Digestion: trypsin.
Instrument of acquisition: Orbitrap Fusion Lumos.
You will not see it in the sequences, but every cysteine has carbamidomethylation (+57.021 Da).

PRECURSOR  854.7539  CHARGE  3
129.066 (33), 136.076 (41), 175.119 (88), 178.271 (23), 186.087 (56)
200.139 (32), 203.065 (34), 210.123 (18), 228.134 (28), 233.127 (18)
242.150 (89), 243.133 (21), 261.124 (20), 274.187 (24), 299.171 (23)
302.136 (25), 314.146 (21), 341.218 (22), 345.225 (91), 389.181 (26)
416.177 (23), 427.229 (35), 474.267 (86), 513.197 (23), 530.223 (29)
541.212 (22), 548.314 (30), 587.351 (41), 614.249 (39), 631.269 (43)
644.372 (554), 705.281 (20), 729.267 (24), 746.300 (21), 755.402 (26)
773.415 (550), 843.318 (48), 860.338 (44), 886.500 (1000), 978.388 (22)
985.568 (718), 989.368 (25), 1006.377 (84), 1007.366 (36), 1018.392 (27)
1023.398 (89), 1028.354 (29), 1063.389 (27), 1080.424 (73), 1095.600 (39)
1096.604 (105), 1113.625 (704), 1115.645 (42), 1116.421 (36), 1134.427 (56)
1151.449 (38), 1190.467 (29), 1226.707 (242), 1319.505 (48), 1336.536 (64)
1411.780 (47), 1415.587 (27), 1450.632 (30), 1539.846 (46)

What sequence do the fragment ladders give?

The precursor sits at m/z 854.7539 with charge 3+, so the neutral mass is 2561.240 Da.

The y series goes from the C-terminus, and its starting value is water plus a proton (19.018):
y1 175.119: +156.101 = R
y2 274.187: +99.068 = V
y3 345.225: +71.038 = A
y4 474.267: +129.042 = E
y5 587.351: +113.084 = L/I
y6 644.372: +57.021 = G
y7 773.415: +129.043 = E
y8 886.500: +113.085 = L/I
y9 985.568: +99.068 = V
y10 1113.625: +128.057 = Q
y11 1226.707: +113.082 = L/I
y13 1411.780: +185.073 = perhaps A + N, or G + Q (order unknown)
y? 1539.846: +128.066 = perhaps Q, or A + G (order unknown)
From the last y ion up to MH+: 1022.40 = an unresolved gap

b ions read from the N-terminal end; the starting point is a proton (1.007):
b2 203.065: +202.058 = perhaps A + M, or D + S (order unknown)
b3 302.136: +99.071 = V
b4 416.177: +114.041 = N
b5 530.223: +114.046 = N
b6 631.269: +101.046 = T
b7 746.300: +115.031 = D
b8 860.338: +114.038 = N
b9 1023.398: +163.060 = Y
b10 1080.424: +57.026 = G
b11 1151.449: +71.025 = A
b13 1336.536: +185.087 = perhaps A + N, or G + Q (order unknown)

Reading, N- to C-terminus: <gap 202.058>VNNTDNYGA<gap 185.087>LQVLEGLEAVR (unresolved stretches are given as masses). L = Leu or Ile.

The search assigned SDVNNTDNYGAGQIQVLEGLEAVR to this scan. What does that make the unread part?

SD weighs 202.059, for the gap of 202.058.
GQ weighs 185.080, for the gap of 185.087.
The whole peptide comes to 2561.236 Da, against 2561.240 measured.

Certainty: 99%
Fragment assignments: 129.066 GA internal, 136.076 immonium Y, 175.119 y1, 186.087 GQ internal, 200.139 QV-28 internal, 203.065 b2, 228.134 QV internal, 242.150 QI internal, 243.133 LE internal, 274.187 y2, 299.171 GQI internal, 302.136 b3, 314.146 GAGQ internal, 341.218 IQV internal, 345.225 y3, 416.177 b4, 427.229 GQIQ internal, 474.267 y4, 513.197 b5-17, 530.223 b5, 548.314 y10-18^2+, 587.351 y5, 631.269 b6, 644.372 y6, 729.267 b7-17, 746.300 b7, 755.402 y7-18, 773.415 y7, 843.318 b8-17, 860.338 b8, 886.500 y8, 985.568 y9, 1006.377 b9-17, 1023.398 b9, 1063.389 b10-17, 1080.424 b10, 1096.604 y10-17, 1113.625 y10, 1134.427 b11-17, 1151.449 b11, 1190.467 b12-18, 1226.707 y11, 1319.505 b13-17, 1336.536 b13, 1411.780 y13, 1539.846 y15